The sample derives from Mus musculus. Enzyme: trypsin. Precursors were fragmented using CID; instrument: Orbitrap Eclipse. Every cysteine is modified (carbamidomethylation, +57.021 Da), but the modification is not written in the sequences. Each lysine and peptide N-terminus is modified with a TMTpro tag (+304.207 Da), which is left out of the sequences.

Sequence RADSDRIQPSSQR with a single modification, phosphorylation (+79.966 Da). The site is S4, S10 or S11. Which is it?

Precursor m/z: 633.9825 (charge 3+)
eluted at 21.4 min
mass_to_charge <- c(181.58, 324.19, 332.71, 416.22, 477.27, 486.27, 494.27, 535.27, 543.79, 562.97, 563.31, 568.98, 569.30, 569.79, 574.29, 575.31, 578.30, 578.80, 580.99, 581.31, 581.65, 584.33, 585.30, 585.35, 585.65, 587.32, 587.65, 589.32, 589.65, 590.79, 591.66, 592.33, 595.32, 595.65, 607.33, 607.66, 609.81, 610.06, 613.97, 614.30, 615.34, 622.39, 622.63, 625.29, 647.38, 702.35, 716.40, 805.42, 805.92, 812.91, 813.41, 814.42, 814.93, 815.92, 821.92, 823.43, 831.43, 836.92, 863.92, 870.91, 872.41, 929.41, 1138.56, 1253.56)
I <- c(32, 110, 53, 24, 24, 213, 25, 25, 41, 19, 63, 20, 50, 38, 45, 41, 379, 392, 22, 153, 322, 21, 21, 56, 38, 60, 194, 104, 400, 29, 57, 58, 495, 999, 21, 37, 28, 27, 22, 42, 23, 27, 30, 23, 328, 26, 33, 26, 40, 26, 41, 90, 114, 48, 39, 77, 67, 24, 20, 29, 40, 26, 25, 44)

The modification is assigned to S4: RADS(+79.97)DRIQPSSQR. With the modification on S4 there is a fit to y8²⁺ at 486.27, y9²⁺ at 543.79 and y5 at 574.29; with it on S10 there is not. The signal assigned to y8²⁺ at 486.27, y9²⁺ at 543.79 and y5 at 574.29 is compatible with S4 and not with S11.

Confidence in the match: 99%
Assigned peaks:
* 574.29 = y5
* 702.35 = y6 +Q
* 486.27 = y8²⁺ +RI
* 543.79 = y9²⁺ +D
* 1253.56 = y10 +S(+79.97)
* 647.38 = b3 +RAD
* 324.19 = b3²⁺
* 929.41 = b5 +S(+79.97)D
* 477.27 = y8-H2O²⁺
* 535.27 = y9-NH3²⁺
* 578.30 = y10-H3PO4²⁺
* 716.40 = b4-H3PO4
* 831.43 = b5-H3PO4
* 416.22 = b5-H3PO4²⁺
* 494.27 = b6-H3PO4²⁺
* 590.79 = b7-H2O²⁺
* 814.42 = b12-H3PO4²⁺
* 578.80 = y10-H3PO4²⁺ iso1
* 814.93 = b12-H3PO4²⁺ iso1